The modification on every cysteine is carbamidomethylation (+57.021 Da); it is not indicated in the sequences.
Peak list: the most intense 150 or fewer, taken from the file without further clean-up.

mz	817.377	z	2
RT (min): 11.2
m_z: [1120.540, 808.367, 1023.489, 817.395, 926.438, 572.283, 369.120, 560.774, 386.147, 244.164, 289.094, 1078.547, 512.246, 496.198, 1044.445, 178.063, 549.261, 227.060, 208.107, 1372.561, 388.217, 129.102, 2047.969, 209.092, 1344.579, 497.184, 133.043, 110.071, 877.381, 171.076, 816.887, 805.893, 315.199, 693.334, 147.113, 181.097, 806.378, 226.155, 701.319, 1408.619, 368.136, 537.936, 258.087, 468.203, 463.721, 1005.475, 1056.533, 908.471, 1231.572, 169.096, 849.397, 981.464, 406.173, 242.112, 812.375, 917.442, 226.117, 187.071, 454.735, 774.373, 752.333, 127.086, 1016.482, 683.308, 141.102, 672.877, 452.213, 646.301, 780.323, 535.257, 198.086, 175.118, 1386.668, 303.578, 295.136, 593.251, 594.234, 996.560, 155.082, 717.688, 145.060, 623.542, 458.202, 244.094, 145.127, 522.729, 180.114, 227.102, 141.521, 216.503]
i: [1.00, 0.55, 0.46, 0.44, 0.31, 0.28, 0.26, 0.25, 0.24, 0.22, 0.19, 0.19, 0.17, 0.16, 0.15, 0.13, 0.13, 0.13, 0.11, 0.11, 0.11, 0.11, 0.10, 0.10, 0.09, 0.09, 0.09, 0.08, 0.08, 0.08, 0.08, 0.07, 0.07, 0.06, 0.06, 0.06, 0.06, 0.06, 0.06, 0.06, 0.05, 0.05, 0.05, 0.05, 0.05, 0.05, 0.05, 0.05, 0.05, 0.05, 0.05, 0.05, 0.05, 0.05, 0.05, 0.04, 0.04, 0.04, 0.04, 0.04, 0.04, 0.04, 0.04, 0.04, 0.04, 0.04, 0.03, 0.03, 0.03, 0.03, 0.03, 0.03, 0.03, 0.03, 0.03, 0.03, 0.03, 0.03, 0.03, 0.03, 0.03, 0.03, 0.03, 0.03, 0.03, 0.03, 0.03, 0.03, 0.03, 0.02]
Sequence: QPCQPPPQEPCAPK
Estimated confidence: 99%
Chemical formula: C69H108N20O22S2 | Intensity explained: 66% | Residues the ladder does not order: Q1-P2, P7-Q8, P10-C11
Peaks accounted for:
mz,ion
1120.54,y10+
808.37,precursor-H2O++
1023.49,y9+
926.44,y8+
572.28,y5+
369.12,b3-NH3+
560.77,y10++
386.15,b3+
244.16,y2+
289.09,CQ internal
512.25,y9++
496.20,b4-H2O+
1044.45,b9-H2O+
549.26,PPPQE internal
208.11,b2-H2O+
1372.56,b12-H2O+
129.10,y1-H2O+
209.09,b2-NH3+
497.18,b4-NH3+
133.04,imm. C(cam)
315.20,y3+
147.11,y1+
226.16,y2-H2O+
701.32,y6+
1408.62,y12+
368.14,b3-H2O+
258.09,PC internal
463.72,y8++
1005.48,y9-H2O+
1231.57,y11-NH3+
169.10,AP internal
226.12,b2+
683.31,y6-H2O+
141.10,AP-CO internal
452.21,PPQE internal
593.25,b5-H2O+
594.23,b5-NH3+
458.20,y4-NH3+
227.10,EP internal

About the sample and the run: The biological material was derived from Mus musculus. Proteomic profiling of mouse tumor and tissue samples after treatment with the oncolytic Jurona virus in hepatocellular carcinoma models. Treated tumors are compared with PBS-injected controls, and some groups also received anti-PD-1. The proteins underwent trypsin digestion. The mass spectrometer was Orbitrap Exploris 480.